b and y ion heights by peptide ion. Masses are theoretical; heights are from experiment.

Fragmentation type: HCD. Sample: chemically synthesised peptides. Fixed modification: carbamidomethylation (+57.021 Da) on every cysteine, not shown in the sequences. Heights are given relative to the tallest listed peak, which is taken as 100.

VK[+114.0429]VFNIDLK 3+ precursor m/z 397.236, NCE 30
147.113 57 y1
171.610 2 b2^2
244.658 4 y4^2
260.197 100 y2
342.214 39 b2
375.224 65 y3
441.282 29 b3
488.308 33 y4
588.350 14 b4
602.351 45 y5
702.393 10 b5
749.419 28 y6
848.488 12 y7

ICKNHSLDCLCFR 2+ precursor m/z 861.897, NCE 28
175.119 20 y1
274.122 50 b2
402.217 14 b3
482.218 10 y3
516.260 30 b4
653.319 34 b5
725.340 80 y11^2
740.351 14 b6
755.333 76 y5
805.355 92 y12^2
870.360 36 y6
968.462 48 b8
983.444 38 y7
1070.476 100 y8
1207.535 70 y9
1241.577 12 b10
1321.578 68 y10
1449.673 24 y11
1548.676 8 b12

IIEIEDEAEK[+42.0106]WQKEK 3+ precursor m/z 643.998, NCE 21
227.175 20 b2
356.218 5 b3
666.825 2 y10^2
731.346 7 y11^2
787.888 14 y12^2
852.410 100 y13^2
908.952 15 y14^2